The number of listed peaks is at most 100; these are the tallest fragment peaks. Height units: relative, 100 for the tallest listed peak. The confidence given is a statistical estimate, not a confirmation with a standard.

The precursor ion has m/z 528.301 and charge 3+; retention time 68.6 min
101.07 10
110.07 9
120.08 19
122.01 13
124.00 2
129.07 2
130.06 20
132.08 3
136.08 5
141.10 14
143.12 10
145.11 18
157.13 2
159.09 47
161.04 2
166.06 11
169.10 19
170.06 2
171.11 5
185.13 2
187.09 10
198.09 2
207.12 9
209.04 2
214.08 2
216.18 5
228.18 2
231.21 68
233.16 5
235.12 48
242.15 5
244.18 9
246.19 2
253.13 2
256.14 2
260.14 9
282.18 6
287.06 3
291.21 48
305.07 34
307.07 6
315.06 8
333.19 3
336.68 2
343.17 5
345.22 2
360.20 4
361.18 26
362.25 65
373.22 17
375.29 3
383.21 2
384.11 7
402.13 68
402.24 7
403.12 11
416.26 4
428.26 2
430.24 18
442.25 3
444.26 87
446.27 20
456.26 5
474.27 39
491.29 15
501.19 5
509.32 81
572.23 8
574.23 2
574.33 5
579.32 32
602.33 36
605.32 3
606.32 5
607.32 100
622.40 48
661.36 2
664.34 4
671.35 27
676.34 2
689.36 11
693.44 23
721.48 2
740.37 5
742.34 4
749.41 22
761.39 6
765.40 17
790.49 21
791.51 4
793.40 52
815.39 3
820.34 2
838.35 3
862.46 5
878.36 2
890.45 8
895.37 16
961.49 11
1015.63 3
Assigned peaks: F immonium (120.08), Y immonium (136.08), internal PA-28 (141.10), cleaved tag (145.11), internal AL-28 (157.13), W immonium (159.09), internal PA (169.10), internal AL (185.13), a1 (216.18), b1 (244.18), internal PAL (282.18), y1 (291.21), a2 (345.22), y2 (362.25), b2 (373.22), a3 (416.26), b3 (444.26), y3 (509.32), a4 (579.32), b4 (607.32), y4 (622.40), y10-18^2 (661.36), y5 (693.44), a5 (765.40), y6 (790.49), b5 (793.40), a6 (862.46), b6 (890.45), b7 (961.49)
Interpretation: (+144.10)-VEAYWPALFAK(+144.10) (confident, 99%)
Calculated mass: 1581.8799 Da
Explained intensity: 51%
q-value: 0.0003
Organism: Triticum aestivum
Precursor neutral mass: 1581.881 Da
Further peaks fit a co-eluting peptide: (+144.10)-DTLQSC(+45.99)GLAVPHC(+45.99) (3+, m/z 527.23): y2 (305.07), b2 (361.18), y3 (402.13), b3 (474.27), y4 (501.19), y5 (572.23), b4 (602.33), b5 (689.36), y7 (742.34), b6 (838.35), b7 (895.37)

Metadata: Species in the dataset: Triticum aestivum and Triticum turgidum subsp. durum. Recorded for this sample: material: wholemeal flour (grain); extract: total extractable protein (50% 1-propanol, Tris-HCl, DTT), tryptic peptides; itraq mix: control cultivar (114, 116) and ATI-silenced line (115, 117). The sample was digested using trypsin. Instrument: Q Exactive HF.